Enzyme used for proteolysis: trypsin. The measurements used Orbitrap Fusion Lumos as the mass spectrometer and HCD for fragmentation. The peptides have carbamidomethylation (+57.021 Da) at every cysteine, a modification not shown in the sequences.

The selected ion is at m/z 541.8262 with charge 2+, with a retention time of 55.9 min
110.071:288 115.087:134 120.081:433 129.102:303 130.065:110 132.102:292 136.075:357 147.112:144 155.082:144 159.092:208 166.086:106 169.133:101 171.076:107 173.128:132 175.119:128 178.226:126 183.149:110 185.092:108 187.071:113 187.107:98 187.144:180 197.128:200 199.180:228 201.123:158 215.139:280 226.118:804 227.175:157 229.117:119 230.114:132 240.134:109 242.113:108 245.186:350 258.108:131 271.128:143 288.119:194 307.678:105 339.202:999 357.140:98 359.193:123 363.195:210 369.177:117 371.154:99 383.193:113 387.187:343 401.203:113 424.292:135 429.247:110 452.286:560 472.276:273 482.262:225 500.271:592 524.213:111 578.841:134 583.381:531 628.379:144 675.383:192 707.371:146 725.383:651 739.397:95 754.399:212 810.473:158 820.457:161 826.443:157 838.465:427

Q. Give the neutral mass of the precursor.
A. Multiplying (m/z − 1.00728) by 2 gives a neutral mass of 1081.638 Da.

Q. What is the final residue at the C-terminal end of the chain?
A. Leucine or isoleucine, written L/I.

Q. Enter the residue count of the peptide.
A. Residue count: 10.

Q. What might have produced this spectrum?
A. ITEGVPQLLI
Assignment confidence: very strong

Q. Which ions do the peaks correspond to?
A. 132.102 [y1], 187.144 [a2], 197.128 [b2-H2O], 215.139 [b2], 227.175 [y2-H2O], 245.186 [y2], 288.119 [internal TEG], 339.202 [internal PQL], 383.193 [b4-H2O], 387.187 [internal TEGV], 401.203 [b4], 452.286 [internal PQLL], 472.276 [a5], 482.262 [b5-H2O], 500.271 [b5], 583.381 [y5], 707.371 [b7-H2O], 725.383 [b7], 810.473 [a8], 820.457 [b8-H2O], 838.465 [b8]

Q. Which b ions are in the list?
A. b2, b4, b5, b7 and b8.